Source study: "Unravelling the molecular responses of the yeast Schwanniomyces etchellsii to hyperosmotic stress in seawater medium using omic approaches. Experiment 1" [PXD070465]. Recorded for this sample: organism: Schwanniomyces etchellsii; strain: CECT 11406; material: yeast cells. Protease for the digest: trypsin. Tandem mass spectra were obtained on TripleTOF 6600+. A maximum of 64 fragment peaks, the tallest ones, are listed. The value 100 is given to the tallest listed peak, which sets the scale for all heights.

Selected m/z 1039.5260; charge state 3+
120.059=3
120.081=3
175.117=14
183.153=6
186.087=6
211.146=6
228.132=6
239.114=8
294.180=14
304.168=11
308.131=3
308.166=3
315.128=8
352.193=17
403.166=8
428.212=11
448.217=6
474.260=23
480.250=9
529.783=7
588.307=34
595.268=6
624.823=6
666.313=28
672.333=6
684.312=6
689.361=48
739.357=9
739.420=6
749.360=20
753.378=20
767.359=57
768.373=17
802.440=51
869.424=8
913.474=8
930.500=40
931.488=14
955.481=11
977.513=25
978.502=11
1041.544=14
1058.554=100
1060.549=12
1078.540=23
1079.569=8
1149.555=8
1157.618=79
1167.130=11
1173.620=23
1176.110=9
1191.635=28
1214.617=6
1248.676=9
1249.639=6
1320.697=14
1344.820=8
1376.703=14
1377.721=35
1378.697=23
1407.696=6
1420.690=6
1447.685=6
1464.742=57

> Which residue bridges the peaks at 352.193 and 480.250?
Delta = 128.057; match: glutamine (Q) (residue mass 128.059).

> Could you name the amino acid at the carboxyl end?
Arginine, written R.

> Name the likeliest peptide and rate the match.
{"THLQDATPLTLGQEFSGYVQQLTNGIER": 0.99}

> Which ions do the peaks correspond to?
y9+	1058.55
y10+	1157.62
y13+	1464.74
b7+	767.36
y7+	802.44
y6+	689.36
y8+	930.50
y12+	1377.72
y5+	588.31
b6+	666.31
b11+	1191.64
b9+	977.51
b11-H2O+	1173.62
y4+	474.26
b10+	1078.54
b14++	753.38
b7-H2O+	749.36
b3+	352.19
y1+	175.12
y11+	1320.70
b13+	1376.70
y9-NH3+	1041.54
b10-H2O+	1060.55
internal-LQDA	428.21
b4+	480.25
b12+	1248.68
b2+	239.11
internal-QDA	315.13
y8-NH3+	913.47
b21-NH3++	1149.56
y9++	529.78
internal-GQ	186.09
internal-VQ	228.13
internal-GYVQ	448.22
b12++	624.82
y6-NH3+	672.33
b22++	1214.62
b2++	120.06
imm(F)	120.08

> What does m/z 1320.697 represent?
The ion y11+ gives the peak at m/z 1320.697; it corresponds to the last 11 residues (YVQQLTNGIER), charge 1+.

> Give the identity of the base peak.
m/z 1058.554 is identified as y9+, representing the last 9 residues (QQLTNGIER), charge 1+.

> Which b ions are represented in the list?
b2, b3, b4, b6, b7, b9, b10, b11, b12, b13, b14 and b22.

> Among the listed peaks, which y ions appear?
y1, y4, y5, y6, y7, y8, y9, y10, y11, y12 and y13.